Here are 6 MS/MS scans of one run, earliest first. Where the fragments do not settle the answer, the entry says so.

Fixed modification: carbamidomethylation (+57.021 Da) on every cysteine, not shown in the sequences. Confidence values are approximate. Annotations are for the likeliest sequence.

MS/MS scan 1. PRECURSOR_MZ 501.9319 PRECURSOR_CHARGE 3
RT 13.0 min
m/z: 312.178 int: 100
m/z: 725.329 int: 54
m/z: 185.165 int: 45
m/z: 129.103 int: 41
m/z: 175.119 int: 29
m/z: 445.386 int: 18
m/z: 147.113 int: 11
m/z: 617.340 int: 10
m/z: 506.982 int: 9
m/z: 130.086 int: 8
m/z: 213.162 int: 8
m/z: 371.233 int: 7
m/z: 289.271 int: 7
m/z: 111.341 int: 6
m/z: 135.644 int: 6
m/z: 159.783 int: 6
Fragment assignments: no assignments
Leading candidate: unassigned

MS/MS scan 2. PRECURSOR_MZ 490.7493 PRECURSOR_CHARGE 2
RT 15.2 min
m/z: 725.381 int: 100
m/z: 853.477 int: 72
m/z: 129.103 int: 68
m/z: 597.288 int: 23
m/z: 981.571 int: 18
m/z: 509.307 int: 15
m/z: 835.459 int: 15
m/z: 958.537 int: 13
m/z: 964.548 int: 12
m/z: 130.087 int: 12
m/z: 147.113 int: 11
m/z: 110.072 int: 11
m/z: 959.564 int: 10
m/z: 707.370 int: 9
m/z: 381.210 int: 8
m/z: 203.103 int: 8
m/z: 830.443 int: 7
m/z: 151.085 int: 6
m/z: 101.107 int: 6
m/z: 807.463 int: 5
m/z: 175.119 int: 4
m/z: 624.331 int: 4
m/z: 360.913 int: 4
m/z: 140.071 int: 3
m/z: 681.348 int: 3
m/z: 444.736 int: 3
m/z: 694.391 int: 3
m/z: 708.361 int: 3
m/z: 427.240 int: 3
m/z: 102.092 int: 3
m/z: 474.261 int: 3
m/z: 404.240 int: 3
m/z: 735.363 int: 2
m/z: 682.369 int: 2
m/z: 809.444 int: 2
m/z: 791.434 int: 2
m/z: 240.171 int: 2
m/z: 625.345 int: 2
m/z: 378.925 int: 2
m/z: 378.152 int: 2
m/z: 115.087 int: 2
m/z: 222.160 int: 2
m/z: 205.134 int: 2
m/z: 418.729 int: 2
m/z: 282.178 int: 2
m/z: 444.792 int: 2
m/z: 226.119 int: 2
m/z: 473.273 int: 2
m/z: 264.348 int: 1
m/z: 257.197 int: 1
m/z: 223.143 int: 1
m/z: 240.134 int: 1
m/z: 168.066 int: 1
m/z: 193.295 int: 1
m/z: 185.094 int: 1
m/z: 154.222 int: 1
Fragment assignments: no assignments
Leading candidate: unassigned

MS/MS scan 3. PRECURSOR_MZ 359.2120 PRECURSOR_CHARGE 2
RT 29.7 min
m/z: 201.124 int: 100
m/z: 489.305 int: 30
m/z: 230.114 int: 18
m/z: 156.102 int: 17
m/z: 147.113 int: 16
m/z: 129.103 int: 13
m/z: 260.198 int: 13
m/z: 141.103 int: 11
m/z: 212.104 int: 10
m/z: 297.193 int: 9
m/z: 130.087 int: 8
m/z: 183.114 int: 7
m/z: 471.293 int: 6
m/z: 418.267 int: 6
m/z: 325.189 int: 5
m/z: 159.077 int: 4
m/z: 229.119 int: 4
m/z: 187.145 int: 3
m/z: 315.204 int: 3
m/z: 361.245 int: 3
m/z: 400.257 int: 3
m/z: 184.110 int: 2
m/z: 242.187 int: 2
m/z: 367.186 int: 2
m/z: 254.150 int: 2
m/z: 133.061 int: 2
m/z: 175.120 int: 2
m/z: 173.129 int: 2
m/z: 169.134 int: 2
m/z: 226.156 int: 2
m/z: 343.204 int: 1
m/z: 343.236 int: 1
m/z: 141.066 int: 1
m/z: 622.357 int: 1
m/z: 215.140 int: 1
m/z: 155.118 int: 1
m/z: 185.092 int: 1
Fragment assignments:
mz,ion
201.124,a2
489.305,y5
230.114,int. AGT
147.113,y1
129.103,y1-H2O
260.198,y2
212.104,int. AGT-H2O
130.087,y1-NH3
471.293,y5-H2O
418.267,y4
159.077,int. GT
229.119,b2
187.145,int. TL-CO
361.245,y3
400.257,y4-H2O
242.187,y2-H2O
343.236,y3-H2O
141.066,int. GT-H2O
215.140,int. TL
Leading candidate: DIAGTLK (probable, 90%)
Modifications: none
Order not shown by the fragments: D1-I2

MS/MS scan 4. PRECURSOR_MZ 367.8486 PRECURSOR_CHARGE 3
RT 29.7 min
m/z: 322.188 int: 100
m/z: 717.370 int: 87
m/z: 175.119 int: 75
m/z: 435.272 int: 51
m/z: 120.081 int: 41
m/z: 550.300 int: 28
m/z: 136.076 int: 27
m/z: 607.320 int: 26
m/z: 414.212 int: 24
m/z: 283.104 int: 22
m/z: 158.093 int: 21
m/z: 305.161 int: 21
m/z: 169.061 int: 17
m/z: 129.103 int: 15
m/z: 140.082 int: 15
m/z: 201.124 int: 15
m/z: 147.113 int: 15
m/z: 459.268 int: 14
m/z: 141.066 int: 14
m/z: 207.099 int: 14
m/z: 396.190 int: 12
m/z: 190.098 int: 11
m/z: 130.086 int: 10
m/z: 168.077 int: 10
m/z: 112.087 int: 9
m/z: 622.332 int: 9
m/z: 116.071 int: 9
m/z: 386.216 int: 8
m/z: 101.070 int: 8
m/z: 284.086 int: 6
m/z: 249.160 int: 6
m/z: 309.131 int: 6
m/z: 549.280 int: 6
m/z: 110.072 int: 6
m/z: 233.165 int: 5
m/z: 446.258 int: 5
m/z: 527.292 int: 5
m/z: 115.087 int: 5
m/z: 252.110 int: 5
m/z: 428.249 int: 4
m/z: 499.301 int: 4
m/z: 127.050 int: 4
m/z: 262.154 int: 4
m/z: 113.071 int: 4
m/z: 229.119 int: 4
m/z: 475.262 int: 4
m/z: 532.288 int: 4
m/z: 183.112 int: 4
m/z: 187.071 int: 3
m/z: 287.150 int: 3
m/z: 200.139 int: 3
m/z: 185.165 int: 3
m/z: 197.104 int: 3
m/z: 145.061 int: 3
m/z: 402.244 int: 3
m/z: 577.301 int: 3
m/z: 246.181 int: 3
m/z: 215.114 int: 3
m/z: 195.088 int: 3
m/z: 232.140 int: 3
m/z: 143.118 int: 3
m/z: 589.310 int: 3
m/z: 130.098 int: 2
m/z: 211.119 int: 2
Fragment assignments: no assignments
Leading candidate: unknown

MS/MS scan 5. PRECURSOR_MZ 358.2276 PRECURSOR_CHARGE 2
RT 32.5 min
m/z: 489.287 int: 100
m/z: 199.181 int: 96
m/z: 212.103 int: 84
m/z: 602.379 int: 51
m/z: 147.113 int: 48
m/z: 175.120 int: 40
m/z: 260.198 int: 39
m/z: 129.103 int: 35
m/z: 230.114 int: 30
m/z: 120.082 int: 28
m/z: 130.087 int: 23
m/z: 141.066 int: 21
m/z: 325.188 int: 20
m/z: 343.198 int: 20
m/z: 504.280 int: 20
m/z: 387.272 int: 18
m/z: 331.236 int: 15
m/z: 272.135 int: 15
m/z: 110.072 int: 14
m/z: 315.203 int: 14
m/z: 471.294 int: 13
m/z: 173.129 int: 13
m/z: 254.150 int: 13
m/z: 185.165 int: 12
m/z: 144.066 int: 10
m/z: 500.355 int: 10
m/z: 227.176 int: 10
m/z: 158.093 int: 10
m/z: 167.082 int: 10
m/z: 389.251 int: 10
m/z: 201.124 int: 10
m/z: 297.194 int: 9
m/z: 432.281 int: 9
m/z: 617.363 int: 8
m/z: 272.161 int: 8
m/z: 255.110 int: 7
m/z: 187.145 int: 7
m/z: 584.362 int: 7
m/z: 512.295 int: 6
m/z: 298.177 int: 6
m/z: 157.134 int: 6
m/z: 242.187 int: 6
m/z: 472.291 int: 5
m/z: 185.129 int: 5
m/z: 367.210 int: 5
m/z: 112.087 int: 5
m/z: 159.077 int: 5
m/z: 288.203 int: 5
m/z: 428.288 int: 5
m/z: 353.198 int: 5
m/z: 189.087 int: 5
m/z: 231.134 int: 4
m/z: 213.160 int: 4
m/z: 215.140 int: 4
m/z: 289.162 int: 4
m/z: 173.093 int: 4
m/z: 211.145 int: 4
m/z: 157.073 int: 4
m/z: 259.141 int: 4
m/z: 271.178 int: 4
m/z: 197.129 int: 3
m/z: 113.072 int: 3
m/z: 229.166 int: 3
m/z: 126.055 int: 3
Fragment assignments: no assignments
Leading candidate: not identified

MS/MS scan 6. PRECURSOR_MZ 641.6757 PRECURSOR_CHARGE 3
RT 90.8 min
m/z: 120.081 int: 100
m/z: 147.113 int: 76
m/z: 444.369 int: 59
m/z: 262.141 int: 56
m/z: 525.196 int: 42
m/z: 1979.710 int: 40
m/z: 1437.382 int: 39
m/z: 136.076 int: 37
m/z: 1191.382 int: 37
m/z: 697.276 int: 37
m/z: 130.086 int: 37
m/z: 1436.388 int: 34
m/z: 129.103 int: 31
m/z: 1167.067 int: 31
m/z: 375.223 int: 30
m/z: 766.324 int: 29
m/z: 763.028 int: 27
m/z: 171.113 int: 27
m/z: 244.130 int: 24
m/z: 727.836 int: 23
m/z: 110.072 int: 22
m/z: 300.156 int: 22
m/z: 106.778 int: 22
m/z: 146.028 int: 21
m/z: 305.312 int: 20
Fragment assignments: no assignments
Leading candidate: unassigned

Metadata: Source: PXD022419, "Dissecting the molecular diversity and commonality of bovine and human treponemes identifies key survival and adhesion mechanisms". Sample conditions: material: cell pellet. The peptides come from proteins digested with trypsin. The experiment used Q Exactive as its mass spectrometer.